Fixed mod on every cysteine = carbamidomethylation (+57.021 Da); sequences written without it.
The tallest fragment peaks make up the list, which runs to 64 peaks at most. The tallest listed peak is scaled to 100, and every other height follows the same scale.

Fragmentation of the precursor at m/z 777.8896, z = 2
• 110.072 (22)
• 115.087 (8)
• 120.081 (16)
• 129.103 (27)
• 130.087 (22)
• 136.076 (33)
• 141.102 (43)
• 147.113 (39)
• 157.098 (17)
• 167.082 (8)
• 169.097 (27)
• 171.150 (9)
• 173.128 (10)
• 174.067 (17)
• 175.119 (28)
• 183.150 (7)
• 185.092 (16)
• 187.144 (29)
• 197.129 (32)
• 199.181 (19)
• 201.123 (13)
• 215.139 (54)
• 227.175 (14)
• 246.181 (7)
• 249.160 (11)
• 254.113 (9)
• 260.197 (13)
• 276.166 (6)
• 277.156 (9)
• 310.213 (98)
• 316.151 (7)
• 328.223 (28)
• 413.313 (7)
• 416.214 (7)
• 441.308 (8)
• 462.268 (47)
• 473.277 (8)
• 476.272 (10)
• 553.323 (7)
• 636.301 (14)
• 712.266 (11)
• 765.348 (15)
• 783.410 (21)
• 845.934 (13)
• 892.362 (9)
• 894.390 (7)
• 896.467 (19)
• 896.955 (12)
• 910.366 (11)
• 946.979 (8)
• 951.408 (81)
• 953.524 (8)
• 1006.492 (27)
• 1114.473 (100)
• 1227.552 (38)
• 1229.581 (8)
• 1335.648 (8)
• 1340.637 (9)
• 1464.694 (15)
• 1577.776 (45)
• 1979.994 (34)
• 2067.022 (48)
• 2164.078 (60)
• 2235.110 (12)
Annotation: y1-H2O+ = 129.103 | y1-NH3+ = 130.087 | imm Y = 136.076 | y1+ = 147.113 | a2+ = 187.144 | b2-H2O+ = 197.129 | internal IL-CO = 199.181 | b2+ = 215.139 | internal IL = 227.175 | internal LY-CO = 249.160 | y2+ = 260.197 | internal LY = 277.156 | b3-H2O+ = 310.213 | b3+ = 328.223 | a4+ = 413.313 | b4+ = 441.308 | y4+ = 476.272 | y5+ = 636.301 | y6+ = 765.348 | y7+ = 894.390 | y8+ = 951.408 | y9+ = 1114.473 | y10+ = 1227.552 | y11+ = 1340.637
Putative peptide: LTILYGEECSELK
Conf.: 99%
Molecular formula: C68H111N15O24S
Monoisotopic mass: 1553.7647 Da
Mass error: -0.0 ppm
Share of listed intensity explained: 50%
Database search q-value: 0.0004
Measured neutral mass: 1553.765 Da
Order taken from the database: L1-T2, S10-E11

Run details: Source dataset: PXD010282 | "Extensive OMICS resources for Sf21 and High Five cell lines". The study's record names Spodoptera frugiperda and Trichoplusia ni. Sample conditions: strain: Sf21; material: cells; extract: tryptic peptides, high pH reversed-phase prefractionated; method: MaxQuant Andromeda peak list, HCD FTMS. Cleaved with trypsin. Fragment peaks have been charge-reduced to 1+ wherever their charge could be determined.